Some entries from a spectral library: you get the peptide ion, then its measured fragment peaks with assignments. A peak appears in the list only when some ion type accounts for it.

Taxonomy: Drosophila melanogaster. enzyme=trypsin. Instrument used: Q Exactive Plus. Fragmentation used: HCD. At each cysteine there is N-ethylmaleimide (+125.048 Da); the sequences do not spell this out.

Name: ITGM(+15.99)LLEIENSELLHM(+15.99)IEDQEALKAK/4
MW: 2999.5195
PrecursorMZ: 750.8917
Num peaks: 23
215.139 84 b2
243.134 45 int LE
306.112 27 int TGM(+15.99)
318.148 54 int GM(+15.99)L
419.196 57 b4
530.366 34 y5
532.280 69 b5
645.366 34 b6
714.862 35 y12++
756.397 27 b7-H2O
771.400 29 y13++
774.407 93 b7
827.946 40 y14++
892.467 33 y15++
935.983 63 y16++
984.494 32 y17-NH3++
993.005 99 y17++
1048.522 27 y18-H2O++
1049.018 48 y18-NH3++
1057.525 100 y18++
1114.068 81 y19++
1178.591 77 y20++
1235.133 55 y21++
Certainty: 99%

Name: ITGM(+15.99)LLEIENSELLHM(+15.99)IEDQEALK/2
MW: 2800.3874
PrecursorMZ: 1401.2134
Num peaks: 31
331.234 6 y3
419.197 5 b4
460.277 5 y4
504.286 4 a5
532.280 8 b5
588.336 17 y5
645.363 5 b6
703.363 8 y6
774.407 12 b7
832.405 9 y7
887.490 7 b8
945.492 5 y8
1016.535 4 b9
1028.520 4 y9-CH4SO
1092.527 8 y9
1165.587 7 y10-CH4SO
1229.584 17 y10
1271.607 4 b22++
1342.674 7 y11
1369.205 100 precursor-CH4SO++
1392.197 9 precursor-H2O++
1392.697 21 precursor-NH3++
1459.734 5 b13
1671.816 4 y14
1709.879 6 b15
1785.870 7 y15
1914.914 10 y16
2027.997 8 y17
2150.080 4 b19-CH4SO
2157.055 7 y18
2214.075 4 b19
Certainty: 90%

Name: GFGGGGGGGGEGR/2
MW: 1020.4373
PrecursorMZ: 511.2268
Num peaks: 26
115.051 7 int GG
120.081 32 imm. F
172.072 8 int GGG
177.103 100 a2
205.097 41 b2
229.093 12 int GGGG
232.141 11 y2
262.119 16 b3
291.145 6 a4
295.139 5 y7++
319.140 7 b4
323.649 7 y8++
352.160 12 y9++
380.671 8 y10++
400.177 14 y11-H2O++
409.181 25 y11++
418.205 6 y4
475.227 13 y5
482.716 8 y12++
502.221 25 precursor-H2O++
532.248 19 y6
589.269 26 y7
646.291 29 y8
703.312 29 y9
760.334 23 y10
817.355 71 y11
Certainty: 99%

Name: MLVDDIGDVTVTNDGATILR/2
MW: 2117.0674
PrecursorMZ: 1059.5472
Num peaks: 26
175.119 17 y1
217.137 19 a2
245.132 36 b2
288.203 13 y2
330.130 10 int VDD
344.201 11 b3
443.214 8 int LVDD
459.228 9 b4
502.335 9 y4
574.256 30 b5
630.394 19 y6
659.346 11 a6
687.339 15 b6
745.423 9 y7
859.394 17 b8
859.459 16 y8
960.513 66 y9
1041.498 9 b10-H2O
1051.028 9 precursor-NH3++
1160.631 86 y11
1259.700 23 y12
1374.727 22 y13
1431.746 100 y14
1544.835 13 y15
1659.862 15 y16
1774.883 22 y17
Certainty: 99%

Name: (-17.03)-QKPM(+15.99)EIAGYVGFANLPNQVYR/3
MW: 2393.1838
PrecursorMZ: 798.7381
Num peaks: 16
175.119 6 y1
338.182 9 y2
388.707 14 y6++
587.285 8 b11++
726.351 6 b6
776.406 100 y6
809.901 13 b15++
854.408 11 b8
889.490 11 y7
1003.534 26 y8
1017.472 19 b9
1074.574 11 y9
1116.541 12 b10
1173.562 25 b11
1278.663 9 y11
1505.712 6 b14
Certainty: 99%

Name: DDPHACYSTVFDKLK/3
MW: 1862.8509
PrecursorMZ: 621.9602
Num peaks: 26
129.103 25 y1-H2O
130.087 10 y1-NH3
136.076 46 imm. Y
147.113 15 y1
173.129 12 int TV-CO
201.124 13 int TV
203.067 11 a2
231.061 9 b2
235.119 14 int PH
325.698 15 y5++
375.232 13 y6++
388.292 14 y3
503.319 22 y4
504.282 11 int FDKL
545.273 33 y13+++
650.388 100 y5
697.276 9 int PHACY
749.456 32 y6
764.267 12 b6
768.880 10 y12++
817.406 11 y13++
817.908 13 y13++ isotope
850.504 19 y7
927.331 15 b7
996.352 9 b8-H2O
1097.401 15 b9-H2O
Certainty: 99%